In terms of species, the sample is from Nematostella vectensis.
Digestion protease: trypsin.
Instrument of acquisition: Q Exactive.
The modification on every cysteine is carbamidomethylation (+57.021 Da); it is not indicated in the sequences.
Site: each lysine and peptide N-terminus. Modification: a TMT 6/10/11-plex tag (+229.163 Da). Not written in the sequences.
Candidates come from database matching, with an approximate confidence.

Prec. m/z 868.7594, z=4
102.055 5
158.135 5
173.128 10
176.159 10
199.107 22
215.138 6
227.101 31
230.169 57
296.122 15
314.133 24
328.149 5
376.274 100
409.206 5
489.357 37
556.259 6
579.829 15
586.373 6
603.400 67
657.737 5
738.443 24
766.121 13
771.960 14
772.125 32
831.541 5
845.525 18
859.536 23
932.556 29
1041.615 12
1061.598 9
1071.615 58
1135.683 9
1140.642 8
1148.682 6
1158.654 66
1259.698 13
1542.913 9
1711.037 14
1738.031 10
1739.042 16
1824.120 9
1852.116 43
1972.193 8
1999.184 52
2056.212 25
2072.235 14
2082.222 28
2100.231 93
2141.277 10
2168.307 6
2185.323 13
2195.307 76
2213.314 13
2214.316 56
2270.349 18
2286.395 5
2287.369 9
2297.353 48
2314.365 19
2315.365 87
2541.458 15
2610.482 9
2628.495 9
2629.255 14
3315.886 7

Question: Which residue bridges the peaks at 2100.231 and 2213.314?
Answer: Measured gap 113.083 versus residue mass 113.084: a match to leucine or isoleucine (L/I).

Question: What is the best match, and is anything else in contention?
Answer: {"SQGKPDNKPVLFTITPESLENIK": "very strong"}

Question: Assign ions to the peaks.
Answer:
376.274  y1
489.357  y2
603.400  y3
845.525  y5
932.556  y6
1061.598  y7
1158.654  y8
579.829  y8^2
1259.698  y9
2287.369  y16
859.536  b4
1071.615  b6
1542.913  b8
771.960  b8^2
1739.042  b10
1852.116  b11
1999.184  b12
2100.231  b13
2213.314  b14
738.443  b14^3
2314.365  b15
772.125  b15^3
586.373  y3-NH3
1140.642  y8-H2O
2270.349  y16-NH3
2082.222  b13-H2O
1041.615  b13-H2O^2
2195.307  b14-H2O
2297.353  b15-NH3
1148.682  b15-H2O^2
2610.482  b18-NH3
831.541  a4
1711.037  a10
1824.120  a11
2072.235  a13
2185.323  a14
199.107  int(TP)
215.138  int(TI)
227.101  int(PE)
296.122  int(PES-H2O)
314.133  int(PES)
328.149  int(TPE)
556.259  int(PESLE)
102.055  imm. E
230.169  intact tag